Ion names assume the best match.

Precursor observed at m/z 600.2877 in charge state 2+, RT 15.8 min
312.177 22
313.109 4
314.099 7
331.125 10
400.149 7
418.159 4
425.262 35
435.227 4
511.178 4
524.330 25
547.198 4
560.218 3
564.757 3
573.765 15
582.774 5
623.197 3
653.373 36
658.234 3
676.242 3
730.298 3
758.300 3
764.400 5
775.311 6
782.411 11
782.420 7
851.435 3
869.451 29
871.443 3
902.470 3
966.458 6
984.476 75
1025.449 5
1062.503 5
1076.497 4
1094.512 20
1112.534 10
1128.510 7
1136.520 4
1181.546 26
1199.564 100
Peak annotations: y2 (312.18); y3 (425.26); y4 (524.33); y5 (653.37); y6 (782.41); y7 (869.45); y7 2+ (435.23); y8 (984.48); y9 (1112.53); b3 (331.13); b4 (418.16); b5 (547.20); b6 (676.24); b7 (775.31); b9 (1025.45); y6-H2O (764.40); y7-H2O (851.44); y8-H2O (966.46); b3-NH3 (314.10); b4-H2O (400.15); b6-H2O (658.23); prec (1199.56)
Top candidate: SQDSEEVIHR [99%]
PTMs: none
Elemental formula: C48H78N16O20
Calculated monoisotopic mass: 1198.5578 Da
Precursor mass error: +2.5 ppm
Cleavages seen: 9 of 9
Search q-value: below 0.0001
Source protein: Guanylate kinase (gmk, Q9A7N9)
Taxon: Caulobacter vibrioides
Observed mass: 1198.561 Da

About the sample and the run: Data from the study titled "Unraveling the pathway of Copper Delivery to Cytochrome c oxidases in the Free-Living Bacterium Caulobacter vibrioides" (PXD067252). The biological material was derived from Caulobacter vibrioides NA1000. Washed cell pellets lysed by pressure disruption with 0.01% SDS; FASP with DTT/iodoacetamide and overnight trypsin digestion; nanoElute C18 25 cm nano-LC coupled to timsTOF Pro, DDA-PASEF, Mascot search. Conditions of this sample: strain: NA1000; material: whole cells. The proteins were cleaved with trypsin. Measurements were performed with timsTOF Pro as the instrument.